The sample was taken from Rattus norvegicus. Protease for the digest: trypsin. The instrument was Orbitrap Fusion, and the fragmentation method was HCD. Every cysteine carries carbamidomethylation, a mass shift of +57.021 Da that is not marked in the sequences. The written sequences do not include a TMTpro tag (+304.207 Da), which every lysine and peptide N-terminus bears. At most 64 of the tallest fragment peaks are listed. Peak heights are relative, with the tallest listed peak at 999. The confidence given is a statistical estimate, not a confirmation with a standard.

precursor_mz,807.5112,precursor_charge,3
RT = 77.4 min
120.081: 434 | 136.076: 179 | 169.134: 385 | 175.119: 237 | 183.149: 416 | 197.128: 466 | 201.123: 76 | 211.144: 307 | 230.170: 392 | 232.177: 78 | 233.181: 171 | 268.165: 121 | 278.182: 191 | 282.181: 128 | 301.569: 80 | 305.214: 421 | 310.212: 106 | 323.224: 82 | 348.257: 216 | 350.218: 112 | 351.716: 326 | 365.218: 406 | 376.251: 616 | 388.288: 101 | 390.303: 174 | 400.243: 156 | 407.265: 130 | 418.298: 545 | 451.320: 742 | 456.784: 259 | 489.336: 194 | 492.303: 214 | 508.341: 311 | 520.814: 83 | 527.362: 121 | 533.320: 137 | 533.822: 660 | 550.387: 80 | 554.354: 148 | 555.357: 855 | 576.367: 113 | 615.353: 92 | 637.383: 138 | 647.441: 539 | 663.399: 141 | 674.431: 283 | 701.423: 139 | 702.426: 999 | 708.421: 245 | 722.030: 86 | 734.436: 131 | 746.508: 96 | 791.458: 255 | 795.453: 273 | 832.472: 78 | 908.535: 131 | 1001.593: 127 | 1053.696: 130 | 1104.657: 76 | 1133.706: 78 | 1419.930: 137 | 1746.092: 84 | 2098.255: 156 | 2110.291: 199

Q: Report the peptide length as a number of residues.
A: Residues: 18.

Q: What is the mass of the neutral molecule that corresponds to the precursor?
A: 2419.512 Da = 3 × (m/z − 1.00728).

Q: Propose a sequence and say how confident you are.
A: ALSSAGPIPIRPPIVPVK
ID confidence: 99%
Alternative assignments: none close

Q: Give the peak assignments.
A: y(1)+ = 451.320; b(1)+ = 376.251; y(3)+ = 647.441; tag ion = 305.214; internal GPIP = 365.218; internal PIPIRP = 674.431; b(6)+ = 791.458; a(1)+ = 348.257; b(2)+ = 489.336; b(4)+ = 663.399; y(10)+ = 1419.930; b(5)+ = 734.436; internal PPIV = 407.265; y(7)+ = 1053.696; b(8)+ = 1001.593; internal GPI = 268.165; b(3)+ = 576.367; internal PIV = 310.212; y(4)+ = 746.508; y(2)+ = 550.387

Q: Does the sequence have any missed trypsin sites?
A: Zero missed sites.

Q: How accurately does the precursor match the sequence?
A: Using the theoretical m/z of 807.5131, one obtains an error of -2.4 ppm.